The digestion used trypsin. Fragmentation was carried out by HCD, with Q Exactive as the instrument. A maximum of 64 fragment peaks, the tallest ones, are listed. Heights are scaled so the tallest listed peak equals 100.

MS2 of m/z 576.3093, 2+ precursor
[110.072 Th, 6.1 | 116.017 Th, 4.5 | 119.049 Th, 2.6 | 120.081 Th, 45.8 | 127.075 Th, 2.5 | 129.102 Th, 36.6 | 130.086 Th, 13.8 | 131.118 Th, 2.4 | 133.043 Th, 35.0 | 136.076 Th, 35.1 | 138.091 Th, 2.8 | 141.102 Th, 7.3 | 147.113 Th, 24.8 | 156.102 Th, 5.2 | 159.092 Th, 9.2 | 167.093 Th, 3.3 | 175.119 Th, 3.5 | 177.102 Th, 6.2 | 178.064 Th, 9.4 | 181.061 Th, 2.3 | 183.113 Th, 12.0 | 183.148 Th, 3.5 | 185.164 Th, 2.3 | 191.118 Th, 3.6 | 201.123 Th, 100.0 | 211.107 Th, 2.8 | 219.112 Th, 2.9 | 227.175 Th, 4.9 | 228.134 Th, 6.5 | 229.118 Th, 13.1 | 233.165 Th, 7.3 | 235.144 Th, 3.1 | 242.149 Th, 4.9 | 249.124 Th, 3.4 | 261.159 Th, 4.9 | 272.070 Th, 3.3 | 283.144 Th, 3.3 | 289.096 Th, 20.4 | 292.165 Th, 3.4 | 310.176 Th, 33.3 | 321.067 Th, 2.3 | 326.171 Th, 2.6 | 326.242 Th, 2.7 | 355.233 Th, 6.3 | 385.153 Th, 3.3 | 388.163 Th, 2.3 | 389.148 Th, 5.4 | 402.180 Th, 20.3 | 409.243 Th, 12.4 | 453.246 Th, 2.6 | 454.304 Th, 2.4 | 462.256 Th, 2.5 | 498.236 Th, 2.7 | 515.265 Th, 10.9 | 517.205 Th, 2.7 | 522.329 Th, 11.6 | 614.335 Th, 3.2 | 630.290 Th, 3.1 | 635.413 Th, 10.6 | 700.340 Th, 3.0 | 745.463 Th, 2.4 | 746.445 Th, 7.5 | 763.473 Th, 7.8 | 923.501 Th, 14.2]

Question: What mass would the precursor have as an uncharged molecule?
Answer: That works out to 1150.604 Da: (m/z − 1.00728) × 2.

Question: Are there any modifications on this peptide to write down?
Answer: Yes. To be listed: carbamidomethylation on C3.

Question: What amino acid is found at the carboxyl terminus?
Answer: That is lysine (K).

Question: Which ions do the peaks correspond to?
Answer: 147.113 [y(1) +K] | 310.176 [y(2) +Y] | 409.243 [y(3) +V] | 522.329 [y(4) +L] | 635.413 [y(5) +L] | 763.473 [y(6) +Q] | 923.501 [y(7) +C(+57.02)] | 462.256 [y(7)²⁺] | 229.118 [b(2) +DL] | 389.148 [b(3) +C(+57.02)] | 517.205 [b(4) +Q] | 630.290 [b(5) +L] | 129.102 [y(1)-H2O] | 130.086 [y(1)-NH3] | 292.165 [y(2)-H2O] | 746.445 [y(6)-NH3] | 211.107 [b(2)-H2O] | 201.123 [a(2)] | 227.175 [int LL] | 242.149 [int QL] | 289.096 [int C(+57.02)Q] | 326.242 [int LLV] | 355.233 [int QLL] | 402.180 [int LC(+57.02)Q] | 454.304 [int QLLV] | 515.265 [int LC(+57.02)QL] | 133.043 [imm C(cam)] | 136.076 [imm Y]

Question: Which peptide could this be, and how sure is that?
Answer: DLC(+57.02)QLLVYK
Certainty: 99%
Alternatives: -

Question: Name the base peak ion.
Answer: m/z 201.123, ion a(2), the first 2 residues (DL), charge 1+, minus CO.

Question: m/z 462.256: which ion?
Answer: Peak at m/z 462.256, assigned y(7)²⁺: the last 7 residues (CQLLVYK), charge 2+.

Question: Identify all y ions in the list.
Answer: y1, y2, y3, y4, y5, y6 and y7.